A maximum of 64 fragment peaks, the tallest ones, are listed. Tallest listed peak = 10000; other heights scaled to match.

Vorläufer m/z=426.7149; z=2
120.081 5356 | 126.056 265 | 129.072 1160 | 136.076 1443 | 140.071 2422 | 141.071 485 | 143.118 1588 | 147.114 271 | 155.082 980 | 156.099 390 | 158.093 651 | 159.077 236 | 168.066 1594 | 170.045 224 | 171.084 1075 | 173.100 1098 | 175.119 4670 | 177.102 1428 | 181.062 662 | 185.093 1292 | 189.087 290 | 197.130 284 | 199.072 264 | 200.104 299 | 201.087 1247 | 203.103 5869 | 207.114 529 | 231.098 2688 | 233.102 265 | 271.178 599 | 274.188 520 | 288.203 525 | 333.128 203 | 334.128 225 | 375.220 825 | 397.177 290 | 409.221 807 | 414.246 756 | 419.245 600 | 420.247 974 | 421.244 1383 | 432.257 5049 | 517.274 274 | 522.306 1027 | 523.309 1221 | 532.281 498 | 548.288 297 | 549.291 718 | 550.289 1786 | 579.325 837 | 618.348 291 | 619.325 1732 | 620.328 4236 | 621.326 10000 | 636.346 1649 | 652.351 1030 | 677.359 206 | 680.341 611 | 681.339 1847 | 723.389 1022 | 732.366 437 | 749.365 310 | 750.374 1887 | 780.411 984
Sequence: ESGFGTVR, 0.99
Chemical formula: C36H57N11O13; Precursor mass error: +1.8 ppm; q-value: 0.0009; From protein: Hypothetical transglycosylase (BruAb1_0031, Q57FY3); Location: 153-160; Protein's organism: Brucella abortus; Residues the ladder does not order: E1-S2, G5-T6
Peaks accounted for:
120.081 imm. F
158.093 y1-NH3+
175.119 y1+
189.087 a2+
199.072 b2-H2O+
274.188 y2+
414.246 y4-H2O+
432.257 y4+
579.325 y5+
619.325 y6-NH3+
636.346 y6+

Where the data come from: Organism: Brucella abortus. Sample details: strain: 104-M; material: cells. Digestion enzyme: trypsin. MS instrument: Q Exactive.